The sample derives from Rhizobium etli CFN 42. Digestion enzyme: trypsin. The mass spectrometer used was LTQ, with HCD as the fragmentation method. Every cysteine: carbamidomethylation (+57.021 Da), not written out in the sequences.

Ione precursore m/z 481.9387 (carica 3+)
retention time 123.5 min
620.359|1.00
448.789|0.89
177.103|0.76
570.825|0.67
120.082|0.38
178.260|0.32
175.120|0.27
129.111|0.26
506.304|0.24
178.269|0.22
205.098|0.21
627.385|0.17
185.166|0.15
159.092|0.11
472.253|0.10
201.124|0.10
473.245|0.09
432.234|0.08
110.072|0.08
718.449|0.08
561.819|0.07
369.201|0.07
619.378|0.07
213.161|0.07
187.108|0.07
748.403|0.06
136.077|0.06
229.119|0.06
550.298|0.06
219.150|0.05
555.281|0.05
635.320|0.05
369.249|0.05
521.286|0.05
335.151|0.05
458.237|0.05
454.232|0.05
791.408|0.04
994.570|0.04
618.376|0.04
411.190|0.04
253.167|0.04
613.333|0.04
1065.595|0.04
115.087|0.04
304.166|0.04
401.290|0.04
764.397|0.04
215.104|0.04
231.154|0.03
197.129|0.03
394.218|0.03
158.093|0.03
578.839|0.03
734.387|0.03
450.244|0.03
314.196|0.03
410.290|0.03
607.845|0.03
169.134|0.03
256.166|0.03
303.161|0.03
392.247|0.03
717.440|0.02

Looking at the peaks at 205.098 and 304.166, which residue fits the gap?
A gap of 99.068 fits valine (V), residue mass 99.068.

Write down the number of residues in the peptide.
Its length is 12 residues.

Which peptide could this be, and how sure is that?
GFVEDLRPEIIR 0.99

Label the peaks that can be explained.
m/z 120.082: imm. F
m/z 158.093: y1-NH3
m/z 175.120: y1
m/z 177.103: a2
m/z 201.124: internal VE-CO
m/z 205.098: b2
m/z 229.119: internal VE
m/z 304.166: b3
m/z 314.196: y5²⁺
m/z 392.247: y6²⁺
m/z 401.290: y3
m/z 448.789: y7²⁺
m/z 506.304: y8²⁺
m/z 561.819: y9-H2O²⁺
m/z 570.825: y9²⁺
m/z 620.359: y10²⁺
m/z 627.385: y5
m/z 994.570: y8-NH3

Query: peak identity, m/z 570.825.
m/z 570.825 is y9²⁺: the last 9 residues (EDLRPEIIR), charge 2+.